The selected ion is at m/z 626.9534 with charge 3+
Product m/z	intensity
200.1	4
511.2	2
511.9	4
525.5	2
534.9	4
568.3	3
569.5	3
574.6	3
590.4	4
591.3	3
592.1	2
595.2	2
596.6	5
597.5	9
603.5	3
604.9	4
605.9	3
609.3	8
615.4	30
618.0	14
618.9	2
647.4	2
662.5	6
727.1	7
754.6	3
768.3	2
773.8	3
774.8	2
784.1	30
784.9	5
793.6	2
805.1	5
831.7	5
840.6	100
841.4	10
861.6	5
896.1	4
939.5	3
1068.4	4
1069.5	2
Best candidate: AQLNEMGYSTSHFHEK - 0.90
Elemental formula: C81H119N23O27S
Error: +0.9 ppm
Backbone bonds with an ion: 4 of 15
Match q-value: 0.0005
From protein: Aerobactin biosynthesis IucA/IucC family protein (NWMN_2082, A0A0H3K9S8)
Location: 526-541
Organism: Staphylococcus aureus
Measured neutral mass: 1877.838 Da
Order taken from the database: A1-Q2, N4-E5, M6-G7, Y8-K16
Matched peaks:
568.3 y9^2
662.5 y11^2
784.1 y13^2
840.6 y14^2
200.1 b2

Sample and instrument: Origin (species): Staphylococcus aureus subsp. aureus str. Newman. Conditions of this sample: strain: Newman; material: cells; medium: chemically defined medium without methionine; treatment: methionine addition after methionine deprivation; dose: 10 mM methionine; time: 60 min after methionine addition; method: Orbitrap Elite, label-free. The digest was prepared with trypsin. Tandem mass spectra were obtained by CID. The fragment scans are low resolution (about ±0.5 m/z).